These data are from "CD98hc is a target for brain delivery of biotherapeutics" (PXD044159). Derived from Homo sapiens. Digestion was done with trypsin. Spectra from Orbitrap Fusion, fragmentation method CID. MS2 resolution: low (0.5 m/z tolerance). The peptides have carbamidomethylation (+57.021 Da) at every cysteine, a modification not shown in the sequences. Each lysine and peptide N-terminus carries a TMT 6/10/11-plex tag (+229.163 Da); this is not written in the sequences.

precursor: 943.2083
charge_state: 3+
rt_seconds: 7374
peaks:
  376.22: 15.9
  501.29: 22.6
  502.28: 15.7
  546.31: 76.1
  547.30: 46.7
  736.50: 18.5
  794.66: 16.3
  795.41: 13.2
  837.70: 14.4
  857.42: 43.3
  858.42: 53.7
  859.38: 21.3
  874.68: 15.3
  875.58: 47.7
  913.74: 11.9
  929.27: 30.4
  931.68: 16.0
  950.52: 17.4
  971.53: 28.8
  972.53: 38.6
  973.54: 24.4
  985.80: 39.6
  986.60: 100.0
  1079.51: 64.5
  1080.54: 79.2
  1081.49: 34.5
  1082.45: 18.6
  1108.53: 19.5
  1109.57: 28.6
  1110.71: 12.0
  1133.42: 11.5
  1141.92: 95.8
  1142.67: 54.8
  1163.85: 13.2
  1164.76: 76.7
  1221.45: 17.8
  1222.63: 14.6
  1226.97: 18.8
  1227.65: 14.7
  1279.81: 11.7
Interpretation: GTLPPAALEPQTTVIHNPVDGIK at M+1, weak, 50%; or GTLPPAALEPQTTVIHN[+0.9840]PVDGIK, very weak, 30%; or GTLPPAALEPQ[+0.9840]TTVIHNPVDGIK, very weak, 5%
Organism: Homo sapiens
Ions assigned (first sequence): 376.22 y1; 501.29 b3; 546.31 y3; 794.66 b14-18^2; 857.42 y6; 874.68 y14^2; 950.52 b8; 971.53 y7; 985.80 b17^2; 1079.51 b9; 1108.53 y8; 1163.85 y20^2